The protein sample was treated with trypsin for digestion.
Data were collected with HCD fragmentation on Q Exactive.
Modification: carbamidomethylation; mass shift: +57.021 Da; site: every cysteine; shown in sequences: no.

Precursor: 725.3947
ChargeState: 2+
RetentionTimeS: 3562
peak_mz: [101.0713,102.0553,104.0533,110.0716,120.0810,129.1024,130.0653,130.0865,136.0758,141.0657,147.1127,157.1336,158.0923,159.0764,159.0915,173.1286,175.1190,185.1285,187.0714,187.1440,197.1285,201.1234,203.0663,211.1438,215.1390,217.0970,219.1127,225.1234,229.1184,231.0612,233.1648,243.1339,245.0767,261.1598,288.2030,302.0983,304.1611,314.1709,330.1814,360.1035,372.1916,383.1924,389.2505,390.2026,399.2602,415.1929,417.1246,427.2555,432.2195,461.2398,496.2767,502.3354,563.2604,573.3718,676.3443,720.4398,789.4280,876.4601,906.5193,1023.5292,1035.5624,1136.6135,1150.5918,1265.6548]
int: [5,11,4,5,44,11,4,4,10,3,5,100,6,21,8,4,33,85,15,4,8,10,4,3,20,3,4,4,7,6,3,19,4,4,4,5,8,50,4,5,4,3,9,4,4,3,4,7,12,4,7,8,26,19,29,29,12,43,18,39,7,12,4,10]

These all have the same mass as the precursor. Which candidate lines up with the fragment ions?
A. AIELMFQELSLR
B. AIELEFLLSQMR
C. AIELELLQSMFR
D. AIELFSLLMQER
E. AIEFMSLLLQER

D: AIELFSLLMQER. Matched ions (b and y): 8 for A, 7 for B, 7 for C, 13 for D and 8 for E.

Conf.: very strong
Peaks accounted for: 175.12 is y1 +R; 304.16 is y2 +E; 432.22 is y3 +Q; 563.26 is y4 +M; 676.34 is y5 +L; 789.43 is y6 +L; 876.46 is y7 +S; 1023.53 is y8 +F; 1136.61 is y9 +L; 1265.65 is y10 +E; 185.13 is b2 +AI; 314.17 is b3 +E; 427.26 is b4 +L; 158.09 is y1-NH3; 415.19 is y3-NH3; 157.13 is a2; 399.26 is a4; 173.13 is SL-CO internal; 201.12 is SL internal; 215.14 is IE-CO internal; 225.12 is IE-H2O internal; 233.16 is LF-CO internal; 243.13 is IE internal; 261.16 is LF internal; 372.19 is ELF-H2O internal; 390.20 is ELF internal; 101.07 is immonium Q; 102.06 is immonium E; 104.05 is immonium M; 120.08 is immonium F
Probable second peptide in the scan: DADDEWFALTLR/2 at m/z 726.34, with 187.07 is b2; 288.20 is y2; 302.10 is b3; 389.25 is y3; 417.12 is b4; 502.34 is y4; 573.37 is y5; 720.44 is y6; 906.52 is y7; 1035.56 is y8; 1150.59 is y9